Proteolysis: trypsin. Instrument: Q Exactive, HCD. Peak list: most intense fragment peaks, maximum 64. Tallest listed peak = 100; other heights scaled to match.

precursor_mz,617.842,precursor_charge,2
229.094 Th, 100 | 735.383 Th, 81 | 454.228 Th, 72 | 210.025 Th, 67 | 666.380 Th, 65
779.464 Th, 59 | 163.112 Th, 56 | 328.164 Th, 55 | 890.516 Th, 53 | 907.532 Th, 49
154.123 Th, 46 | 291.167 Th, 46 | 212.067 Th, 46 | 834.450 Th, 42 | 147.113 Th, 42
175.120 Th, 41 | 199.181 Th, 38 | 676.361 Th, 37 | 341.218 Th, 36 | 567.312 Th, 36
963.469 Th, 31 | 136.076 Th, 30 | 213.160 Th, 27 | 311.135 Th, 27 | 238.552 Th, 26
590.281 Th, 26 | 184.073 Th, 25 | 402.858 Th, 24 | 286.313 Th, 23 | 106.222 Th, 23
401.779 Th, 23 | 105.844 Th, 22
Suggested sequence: NNVQLVLYGSK [0.99]
Modifications: none | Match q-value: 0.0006 | Precursor neutral mass: 1233.669 Da | Order not fixed by the main ion series: G9-S10
Explained peaks:
229.094 Th, 100 b2 | 735.383 Th, 81 n/a | 454.228 Th, 72 y4 | 210.025 Th, 67 n/a | 666.380 Th, 65 y6
779.464 Th, 59 y7 | 163.112 Th, 56 n/a | 328.164 Th, 55 b3 | 890.516 Th, 53 n/a | 907.532 Th, 49 y8
154.123 Th, 46 n/a | 291.167 Th, 46 y3 | 212.067 Th, 46 b2-NH3 | 834.450 Th, 42 n/a | 147.113 Th, 42 y1
175.120 Th, 41 n/a | 199.181 Th, 38 n/a | 676.361 Th, 37 n/a | 341.218 Th, 36 internal VQL | 567.312 Th, 36 y5
963.469 Th, 31 n/a | 136.076 Th, 30 immonium Y | 213.160 Th, 27 internal LV | 311.135 Th, 27 b3-NH3 | 238.552 Th, 26 n/a
590.281 Th, 26 n/a | 184.073 Th, 25 n/a | 402.858 Th, 24 n/a | 286.313 Th, 23 n/a | 106.222 Th, 23 n/a
401.779 Th, 23 n/a | 105.844 Th, 22 n/a